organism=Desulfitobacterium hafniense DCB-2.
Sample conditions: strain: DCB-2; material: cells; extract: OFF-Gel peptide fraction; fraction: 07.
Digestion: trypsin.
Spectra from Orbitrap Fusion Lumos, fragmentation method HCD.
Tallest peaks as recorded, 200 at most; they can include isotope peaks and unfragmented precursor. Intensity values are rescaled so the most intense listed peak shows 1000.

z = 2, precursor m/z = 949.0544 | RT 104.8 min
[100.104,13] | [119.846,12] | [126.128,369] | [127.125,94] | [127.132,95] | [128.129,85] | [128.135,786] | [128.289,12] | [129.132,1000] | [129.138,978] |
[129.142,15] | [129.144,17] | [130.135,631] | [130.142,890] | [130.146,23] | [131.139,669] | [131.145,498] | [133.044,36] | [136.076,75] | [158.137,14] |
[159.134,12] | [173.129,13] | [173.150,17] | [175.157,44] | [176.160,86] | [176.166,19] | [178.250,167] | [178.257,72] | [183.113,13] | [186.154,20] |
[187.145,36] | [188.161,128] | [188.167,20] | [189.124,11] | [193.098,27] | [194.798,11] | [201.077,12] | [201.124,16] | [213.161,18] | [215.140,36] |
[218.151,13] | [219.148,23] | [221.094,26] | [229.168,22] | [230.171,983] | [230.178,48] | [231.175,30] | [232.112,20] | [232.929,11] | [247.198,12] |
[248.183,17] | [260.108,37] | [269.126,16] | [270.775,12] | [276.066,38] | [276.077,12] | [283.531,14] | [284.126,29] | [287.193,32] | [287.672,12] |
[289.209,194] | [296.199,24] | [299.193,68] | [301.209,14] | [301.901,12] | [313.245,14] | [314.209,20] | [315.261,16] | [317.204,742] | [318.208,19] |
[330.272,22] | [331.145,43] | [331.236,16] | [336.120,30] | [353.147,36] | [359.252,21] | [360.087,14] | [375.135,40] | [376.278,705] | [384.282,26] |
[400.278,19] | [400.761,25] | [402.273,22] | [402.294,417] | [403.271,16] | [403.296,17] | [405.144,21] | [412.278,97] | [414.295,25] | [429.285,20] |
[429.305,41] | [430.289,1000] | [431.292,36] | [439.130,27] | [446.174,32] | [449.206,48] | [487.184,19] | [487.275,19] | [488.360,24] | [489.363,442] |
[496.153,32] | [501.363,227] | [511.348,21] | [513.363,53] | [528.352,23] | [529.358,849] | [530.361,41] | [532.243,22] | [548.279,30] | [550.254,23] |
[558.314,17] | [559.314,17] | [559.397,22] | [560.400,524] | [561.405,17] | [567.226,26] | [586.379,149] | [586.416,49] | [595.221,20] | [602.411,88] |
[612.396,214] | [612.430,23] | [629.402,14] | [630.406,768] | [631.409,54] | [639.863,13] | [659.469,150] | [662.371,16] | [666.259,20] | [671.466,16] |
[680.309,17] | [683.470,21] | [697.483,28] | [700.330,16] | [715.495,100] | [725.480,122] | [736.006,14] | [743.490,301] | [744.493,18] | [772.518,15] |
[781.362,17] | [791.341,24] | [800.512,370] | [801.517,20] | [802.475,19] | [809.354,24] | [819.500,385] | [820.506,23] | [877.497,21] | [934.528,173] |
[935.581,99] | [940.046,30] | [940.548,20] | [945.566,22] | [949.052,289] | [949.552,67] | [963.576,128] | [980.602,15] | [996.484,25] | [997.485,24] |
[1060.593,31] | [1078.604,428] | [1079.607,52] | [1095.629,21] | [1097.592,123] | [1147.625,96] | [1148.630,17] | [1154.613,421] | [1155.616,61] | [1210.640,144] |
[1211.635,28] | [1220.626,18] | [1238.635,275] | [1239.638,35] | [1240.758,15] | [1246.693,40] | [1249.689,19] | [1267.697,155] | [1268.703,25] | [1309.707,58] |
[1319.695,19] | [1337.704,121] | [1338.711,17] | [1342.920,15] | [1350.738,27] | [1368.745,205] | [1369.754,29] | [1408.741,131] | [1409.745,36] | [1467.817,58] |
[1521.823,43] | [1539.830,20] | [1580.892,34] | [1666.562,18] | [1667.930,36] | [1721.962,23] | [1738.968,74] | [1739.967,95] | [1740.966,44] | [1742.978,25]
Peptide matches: {"[TMT6plex]-SLVTLGYDC[Carbamidomethyl]VALK[TMT6plex]": "99%"}
PTMs: a TMT 6/10/11-plex tag on the N-terminus, carbamidomethylation on C9 and a TMT 6/10/11-plex tag on K13; Molecular formula: C80[13C]8H147N17[15N]2O24S; Monoisotopic mass: 1896.0796 Da; Share of listed intensity explained: 87%; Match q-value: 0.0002; Protein match: Rhodanese domain protein (Dhaf_1508, B8FP35); Residues: 296-308; Species: Desulfitobacterium hafniense
Annotated peaks: 126.128 tag reporter, 127.125 tag reporter, 127.132 tag reporter, 128.129 tag reporter, 128.135 tag reporter, 129.132 tag reporter, 129.138 tag reporter, 129.142 tag reporter, 129.144 tag reporter, 130.135 tag reporter, 130.142 tag reporter, 130.146 tag reporter, 131.139 tag reporter, 131.145 tag reporter, 133.044 imm C(cam), 136.076 imm Y, 173.129 int. VT-CO, 183.113 int. VT-H2O, 187.145 int. TL-CO, 193.098 int. GY-CO, 201.124 int. VT, 213.161 int. LV, 215.140 int. TL, 221.094 int. GY, 230.171 whole tag, 231.175 whole tag iso1, 232.112 int. C[Carbamidomethyl]V-CO, 260.108 int. C[Carbamidomethyl]V, 276.066 int. DC[Carbamidomethyl], 289.209 a1, 296.199 int. LVT-H2O, 314.209 int. LVT, 317.204 b1, 318.208 b1 iso1, 331.145 int. C[Carbamidomethyl]VA, 336.120 int. GYD, 359.252 y1-NH3, 375.135 int. DC[Carbamidomethyl]V, 376.278 y1, 402.294 a2, 403.296 a2 iso1, 412.278 b2-H2O, 430.289 b2, 431.292 b2 iso1, 439.130 int. YDC[Carbamidomethyl], 446.174 int. DC[Carbamidomethyl]VA, 449.206 int. LGYD, 489.363 y2, 496.153 int. GYDC[Carbamidomethyl], 501.363 a3, 511.348 b3-H2O, 529.358 b3, 530.361 b3 iso1, 560.400 y3, 561.405 y3 iso1, 602.411 a4, 612.396 b4-H2O, 630.406 b4, 631.409 b4 iso1, 659.469 y4, 715.495 a5, 725.480 b5-H2O, 743.490 b5, 744.493 b5 iso1, 772.518 a6, 800.512 b6, 801.517 b6 iso1, 802.475 y5-NH3, 819.500 y5, 820.506 y5 iso1, 934.528 y6, 935.581 a7, 940.046 precursor-H2O++, 940.548 precursor-H2O++ iso1, 945.566 b7-H2O, 949.052 precursor++, 949.552 precursor++ iso1, 963.576 b7, 1060.593 b8-H2O, 1078.604 b8, 1079.607 b8 iso1, 1097.592 y7, 1154.613 y8, 1155.616 y8 iso1, 1210.640 a9, 1211.635 a9 iso1, 1220.626 b9-H2O, 1238.635 b9, 1239.638 b9 iso1, 1249.689 y9-H2O, 1267.697 y9, 1268.703 y9 iso1, 1309.707 a10, 1319.695 b10-H2O, 1337.704 b10, 1338.711 b10 iso1, 1350.738 y10-H2O, 1368.745 y10, 1369.754 y10 iso1, 1408.741 b11, 1409.745 b11 iso1, 1467.817 y11, 1521.823 b12, 1580.892 y12